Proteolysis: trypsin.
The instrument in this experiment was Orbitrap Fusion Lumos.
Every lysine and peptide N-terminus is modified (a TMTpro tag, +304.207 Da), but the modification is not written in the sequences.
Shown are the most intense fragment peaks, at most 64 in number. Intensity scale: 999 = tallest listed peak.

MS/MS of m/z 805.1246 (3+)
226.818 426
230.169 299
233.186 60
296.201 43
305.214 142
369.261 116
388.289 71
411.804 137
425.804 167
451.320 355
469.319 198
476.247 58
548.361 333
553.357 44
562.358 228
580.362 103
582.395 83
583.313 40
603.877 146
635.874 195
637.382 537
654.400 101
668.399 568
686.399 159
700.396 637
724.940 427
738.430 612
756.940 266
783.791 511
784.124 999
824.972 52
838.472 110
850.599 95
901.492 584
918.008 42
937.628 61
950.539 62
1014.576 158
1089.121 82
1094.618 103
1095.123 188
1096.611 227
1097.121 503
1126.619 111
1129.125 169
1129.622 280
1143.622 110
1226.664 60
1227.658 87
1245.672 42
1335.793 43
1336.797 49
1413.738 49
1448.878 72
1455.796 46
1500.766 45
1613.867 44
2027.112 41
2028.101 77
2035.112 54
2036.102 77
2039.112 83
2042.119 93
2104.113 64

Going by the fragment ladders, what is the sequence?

A precursor at m/z 805.1246 with charge 3+ means a neutral mass of 2412.352 Da.

The y series is read from the C-terminus and starts from water plus a proton (19.018):
y1 451.320: +432.302 = K(+304.21)
y2 580.362: +129.042 = E
y3 637.382: +57.020 = G
y4 738.430: +101.048 = T
y5 901.492: +163.062 = Y
y6 1014.576: +113.084 = L/I
y7 1143.622: +129.046 = E
The last y ion falls 1269.74 short of MH+, which corresponds to an unresolved gap

Series: b; read from: N-terminus; start: a proton (1.007):
b2 850.599: +849.592 = a gap, perhaps K(+304.21) + L/I, after taking off the terminal +304.21
b3 937.628: +87.029 = S

Joining the ladders at b 937.628 and y 1143.622: 333.12 = a gap, perhaps M(+15.99) + W

So far the sequence reads [849.592 Da]S[333.12 Da]ELYTGEK, with masses in place of the unread parts. Read L as L or I.

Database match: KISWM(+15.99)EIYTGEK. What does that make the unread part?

849.592: (+304.21)-K(+304.21)I, 849.593 by calculation
333.12: WM(+15.99), 333.115 by calculation
Its calculated mass is 2412.354 Da, and the precursor gives 2412.352.

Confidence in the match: 99%
Labelled peaks: 305.214 cleaved tag; 369.261 b1²⁺; 425.804 b2²⁺; 451.320 y1; 469.319 b3²⁺; 553.357 b4-H2O²⁺; 562.358 b4²⁺; 580.362 y2; 635.874 b5²⁺; 637.382 y3; 700.396 b6²⁺; 738.430 y4; 756.940 b7²⁺; 783.791 precursor-CH4SO³⁺; 784.124 precursor-CH4SO³⁺ isotope; 838.472 b8²⁺; 850.599 b2; 901.492 y5; 937.628 b3; 1014.576 y6; 1143.622 y7; 1335.793 b6-CH4SO; 1336.797 b6-CH4SO isotope; 1448.878 b7-CH4SO